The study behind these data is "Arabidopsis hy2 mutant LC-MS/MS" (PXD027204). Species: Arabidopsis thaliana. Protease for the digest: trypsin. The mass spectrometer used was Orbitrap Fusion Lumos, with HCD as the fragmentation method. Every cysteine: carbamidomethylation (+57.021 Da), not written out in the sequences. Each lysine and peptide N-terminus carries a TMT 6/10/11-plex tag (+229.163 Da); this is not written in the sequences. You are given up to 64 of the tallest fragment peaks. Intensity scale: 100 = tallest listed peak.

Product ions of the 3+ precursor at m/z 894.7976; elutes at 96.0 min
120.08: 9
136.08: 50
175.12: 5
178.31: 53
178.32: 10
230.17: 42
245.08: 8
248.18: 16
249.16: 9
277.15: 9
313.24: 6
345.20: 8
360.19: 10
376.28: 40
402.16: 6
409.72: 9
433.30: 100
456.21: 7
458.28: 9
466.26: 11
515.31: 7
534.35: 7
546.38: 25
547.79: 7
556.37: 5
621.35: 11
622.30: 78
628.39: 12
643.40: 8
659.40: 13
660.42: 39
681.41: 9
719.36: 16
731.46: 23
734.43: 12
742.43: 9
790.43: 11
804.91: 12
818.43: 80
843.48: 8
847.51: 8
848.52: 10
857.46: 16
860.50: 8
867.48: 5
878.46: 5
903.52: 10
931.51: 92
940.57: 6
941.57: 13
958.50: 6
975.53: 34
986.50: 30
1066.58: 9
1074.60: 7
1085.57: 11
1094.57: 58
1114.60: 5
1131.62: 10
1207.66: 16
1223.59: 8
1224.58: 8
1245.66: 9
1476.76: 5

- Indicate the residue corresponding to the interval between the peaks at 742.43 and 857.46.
  Peak-to-peak difference 115.03; matches aspartate (D), residue mass 115.03.

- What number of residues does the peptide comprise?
  Length: 21 residues.

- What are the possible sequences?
  DLGINDEVMLLSDGNGEFTGK
Conf.: firm, 99%

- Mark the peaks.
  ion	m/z
Imm-F	120.08
intact tag	230.17
b1	345.20
y1	376.28
y2	433.30
b2	458.28
b3	515.31
y3	534.35
b4	628.39
y4	681.41
b5	742.43
b6	857.46
y6	867.48
a7	958.50
b7	986.50
b8	1085.57

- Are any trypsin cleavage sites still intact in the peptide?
  The peptide contains none.

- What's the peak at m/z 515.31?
  m/z: 515.31 | Ion: b3 | Description: the first 3 residues (DLG), charge 1+

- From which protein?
  Peroxiredoxin-2E, chloroplastic (PRXIIE, Q949U7), residues 161 to 181.